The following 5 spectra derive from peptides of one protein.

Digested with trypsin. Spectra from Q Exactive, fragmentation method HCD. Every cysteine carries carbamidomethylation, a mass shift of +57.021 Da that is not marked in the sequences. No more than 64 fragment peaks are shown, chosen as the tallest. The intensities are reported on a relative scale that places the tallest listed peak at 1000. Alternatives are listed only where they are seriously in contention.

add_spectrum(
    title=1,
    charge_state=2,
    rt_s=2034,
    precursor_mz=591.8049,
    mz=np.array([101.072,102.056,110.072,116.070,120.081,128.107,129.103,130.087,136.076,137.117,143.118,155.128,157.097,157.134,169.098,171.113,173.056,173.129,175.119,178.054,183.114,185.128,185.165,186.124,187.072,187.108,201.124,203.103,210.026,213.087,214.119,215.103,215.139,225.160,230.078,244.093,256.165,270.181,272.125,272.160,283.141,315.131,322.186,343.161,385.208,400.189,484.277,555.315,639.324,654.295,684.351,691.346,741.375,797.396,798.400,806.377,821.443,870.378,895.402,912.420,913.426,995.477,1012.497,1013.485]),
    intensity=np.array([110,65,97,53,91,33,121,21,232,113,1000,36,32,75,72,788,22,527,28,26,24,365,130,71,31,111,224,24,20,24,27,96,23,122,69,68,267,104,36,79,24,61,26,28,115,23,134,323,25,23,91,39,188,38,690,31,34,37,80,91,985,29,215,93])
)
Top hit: GLVDGGEAVEAR[+10.0083]
How sure: 0.99
Interpreted peaks: 185.128 [y1]; 256.165 [y2]; 484.277 [y4]; 555.315 [y5]; 684.351 [y6]; 741.375 [y7]; 913.426 [y9]; 1012.497 [y10]; 171.113 [b2]; 270.181 [b3]; 385.208 [b4]; 798.400 [b9]; 895.402 [y9-H2O]; 995.477 [y10-NH3]; 143.118 [a2]; 173.056 [int(DG)]; 187.072 [int(GE)]; 187.108 [int(VD-CO)]; 215.103 [int(VD)]; 230.078 [int(DGG)]; 244.093 [int(GGE)]; 272.125 [int(VDG)]; 315.131 [int(GGEA)]; 102.056 [E immonium]

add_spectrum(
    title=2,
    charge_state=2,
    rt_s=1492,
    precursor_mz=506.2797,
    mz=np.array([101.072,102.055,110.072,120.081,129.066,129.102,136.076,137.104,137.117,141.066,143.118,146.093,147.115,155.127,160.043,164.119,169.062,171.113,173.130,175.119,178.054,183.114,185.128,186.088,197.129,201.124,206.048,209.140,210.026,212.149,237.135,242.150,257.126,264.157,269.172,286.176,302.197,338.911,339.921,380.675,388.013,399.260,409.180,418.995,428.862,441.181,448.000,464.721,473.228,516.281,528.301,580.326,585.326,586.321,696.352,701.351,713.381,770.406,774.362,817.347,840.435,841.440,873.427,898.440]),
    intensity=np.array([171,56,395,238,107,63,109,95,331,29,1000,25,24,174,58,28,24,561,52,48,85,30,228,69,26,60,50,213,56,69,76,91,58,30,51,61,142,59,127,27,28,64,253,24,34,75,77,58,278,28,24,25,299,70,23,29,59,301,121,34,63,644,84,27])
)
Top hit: AVAGQGELTR[+10.0083]
How sure: 0.99
Interpreted peaks: 185.128 [y1]; 286.176 [y2]; 399.260 [y3]; 528.301 [y4]; 585.326 [y5]; 713.381 [y6]; 770.406 [y7]; 841.440 [y8]; 171.113 [b2]; 242.150 [b3]; 696.352 [y6-NH3]; 143.118 [a2]; 129.066 [int(AG)]; 186.088 [int(GQ)]; 257.126 [int(AGQ)]; 101.072 [Q immonium]; 102.055 [E immonium]

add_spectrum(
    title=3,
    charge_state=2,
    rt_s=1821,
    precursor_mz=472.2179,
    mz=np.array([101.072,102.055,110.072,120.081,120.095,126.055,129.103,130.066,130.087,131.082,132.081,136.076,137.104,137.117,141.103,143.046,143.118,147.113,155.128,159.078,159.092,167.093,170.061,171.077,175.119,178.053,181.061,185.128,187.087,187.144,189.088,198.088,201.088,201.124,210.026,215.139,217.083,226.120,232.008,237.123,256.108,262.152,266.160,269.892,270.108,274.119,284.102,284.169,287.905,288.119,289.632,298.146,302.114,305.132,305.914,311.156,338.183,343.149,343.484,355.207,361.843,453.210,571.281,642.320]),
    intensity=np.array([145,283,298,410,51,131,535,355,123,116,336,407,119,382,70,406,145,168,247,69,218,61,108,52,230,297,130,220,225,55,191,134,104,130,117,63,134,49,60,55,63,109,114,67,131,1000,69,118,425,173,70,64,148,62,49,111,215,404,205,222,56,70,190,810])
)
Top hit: DWASEAEK[+8.0142]
How sure: 0.99
Interpreted peaks: 155.128 [y1]; 284.169 [y2]; 355.207 [y3]; 571.281 [y5]; 642.320 [y6]; 302.114 [b2]; 137.117 [y1-H2O]; 266.160 [y2-H2O]; 338.183 [y3-NH3]; 284.102 [b2-H2O]; 274.119 [a2]; 270.108 [int(ASE-H2O)]; 288.119 [int(ASE)]; 102.055 [E immonium]; 159.092 [W immonium]

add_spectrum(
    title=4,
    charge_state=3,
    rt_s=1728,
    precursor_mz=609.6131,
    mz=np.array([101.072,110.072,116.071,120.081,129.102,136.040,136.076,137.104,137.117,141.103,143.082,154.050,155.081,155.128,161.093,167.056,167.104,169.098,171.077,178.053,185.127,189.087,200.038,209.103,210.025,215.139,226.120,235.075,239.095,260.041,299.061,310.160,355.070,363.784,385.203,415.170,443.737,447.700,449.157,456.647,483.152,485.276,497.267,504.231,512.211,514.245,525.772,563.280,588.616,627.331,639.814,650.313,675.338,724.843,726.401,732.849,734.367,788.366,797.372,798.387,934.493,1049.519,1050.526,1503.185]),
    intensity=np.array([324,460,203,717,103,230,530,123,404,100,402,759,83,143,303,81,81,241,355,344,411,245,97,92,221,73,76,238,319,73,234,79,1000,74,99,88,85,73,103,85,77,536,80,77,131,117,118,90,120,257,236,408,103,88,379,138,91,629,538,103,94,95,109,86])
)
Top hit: SM[+15.9949]QDATQDHAVLEAER[+10.0083]
How sure: 0.99
Interpreted peaks: 185.127 [y1]; 385.203 [y3]; 514.245 [y4]; 627.331 [y5]; 726.401 [y6]; 934.493 [y8]; 1049.519 [y9]; 639.814 [y11²⁺]; 675.338 [y12²⁺]; 732.849 [y13²⁺]; 235.075 [b2]; 788.366 [y14-NH3²⁺]; 171.077 [b2-CH4SO]; 101.072 [Q immonium]; 110.072 [H immonium]; 1050.526 [y9 iso1]

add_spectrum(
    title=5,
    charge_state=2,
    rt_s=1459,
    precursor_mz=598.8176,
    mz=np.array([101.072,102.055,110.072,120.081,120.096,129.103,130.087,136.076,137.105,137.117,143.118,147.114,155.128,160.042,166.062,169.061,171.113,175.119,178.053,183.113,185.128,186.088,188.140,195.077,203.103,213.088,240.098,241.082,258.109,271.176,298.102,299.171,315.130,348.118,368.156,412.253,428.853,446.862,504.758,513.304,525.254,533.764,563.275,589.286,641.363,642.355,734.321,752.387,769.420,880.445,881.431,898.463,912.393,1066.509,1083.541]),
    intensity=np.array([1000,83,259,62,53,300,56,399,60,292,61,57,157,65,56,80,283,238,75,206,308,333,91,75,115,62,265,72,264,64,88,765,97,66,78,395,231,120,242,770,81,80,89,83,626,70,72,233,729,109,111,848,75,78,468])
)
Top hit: LGQEQQTLNR[+10.0083]
How sure: 0.99
Interpreted peaks: 185.128 [y1]; 412.253 [y3]; 513.304 [y4]; 641.363 [y5]; 769.420 [y6]; 1083.541 [y9]; 171.113 [b2]; 299.171 [b3]; 898.463 [b8]; 752.387 [y6-NH3]; 504.758 [y8-H2O²⁺]; 1066.509 [y9-NH3]; 533.764 [y9-NH3²⁺]; 880.445 [b8-H2O]; 881.431 [b8-NH3]; 143.118 [a2]; 271.176 [a3]; 186.088 [int(GQ)]; 240.098 [int(QE-H2O)]; 258.109 [int(QE)]; 315.130 [int(GQE)]; 101.072 [Q immonium]; 102.055 [E immonium]

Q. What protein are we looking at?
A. Cingulin (CGN, Q9P2M7, Homo sapiens).

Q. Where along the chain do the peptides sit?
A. AVAGQGELTR (357-366), SMQDATQDHAVLEAER (532-547), GLVDGGEAVEAR (751-762), LGQEQQTLNR (812-821), DWASEAEK (896-903).

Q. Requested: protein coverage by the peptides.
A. They cover 56 of 1203 residues (5%).